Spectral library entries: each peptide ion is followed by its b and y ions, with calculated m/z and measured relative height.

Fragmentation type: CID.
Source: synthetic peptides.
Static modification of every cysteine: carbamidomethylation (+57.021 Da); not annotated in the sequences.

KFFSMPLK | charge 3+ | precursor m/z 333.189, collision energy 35
[
357.250	100 [y3]
179.128	28 [y3 2+]
510.271	23 [b4]
435.233	14 [y7 2+]
321.159	12 [b5 2+]
641.312	9 [b5]
255.639	5 [b4 2+]
369.686	5 [b6 2+]
426.228	4 [b7 2+]
147.113	2 [y1]
244.649	2 [y4 2+]
260.197	2 [y2]
423.239	2 [b3]
488.290	2 [y4]
]

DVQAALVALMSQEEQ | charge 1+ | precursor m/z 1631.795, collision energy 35
[
1356.683	100 [b13]
1012.550	75 [b10]
881.509	70 [b9]
1485.725	46 [b14]
1099.582	36 [b11]
768.425	32 [b8]
935.414	15 [y8]
697.388	11 [b7]
1227.640	10 [b12]
864.377	9 [y7]
598.320	4 [b6]
1147.566	4 [y10]
751.293	3 [y6]
1034.482	3 [y9]
1289.641	2 [y12]
1417.699	2 [y13]
1218.604	1 [y11]
]

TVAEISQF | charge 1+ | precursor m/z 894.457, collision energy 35
[
729.378	100 [b7]
514.287	77 [b5]
694.341	62 [y6]
601.319	33 [b6]
401.203	27 [b4]
494.261	22 [y4]
623.304	18 [y5]
381.177	12 [y3]
294.145	5 [y2]
272.160	3 [b3]
793.409	1 [y7]
]

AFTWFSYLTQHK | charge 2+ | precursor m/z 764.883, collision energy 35
[
876.457	100 [y7]
655.830	89 [y10 2+]
1023.526	87 [y8]
513.278	44 [y4]
605.306	32 [y9 2+]
789.425	32 [y6]
626.362	28 [y5]
1209.605	24 [y9]
320.160	12 [b3]
729.364	11 [y11 2+]
284.172	10 [y2]
653.308	10 [b5]
1310.653	10 [y10]
1382.653	8 [b11]
1016.488	7 [b8]
412.230	6 [y3]
506.240	6 [b4]
395.216	5 [y6 2+]
512.267	5 [y8 2+]
740.340	5 [b6]
903.404	3 [b7]
1117.535	3 [b9]
691.830	2 [b11 2+]
1245.594	2 [b10]
]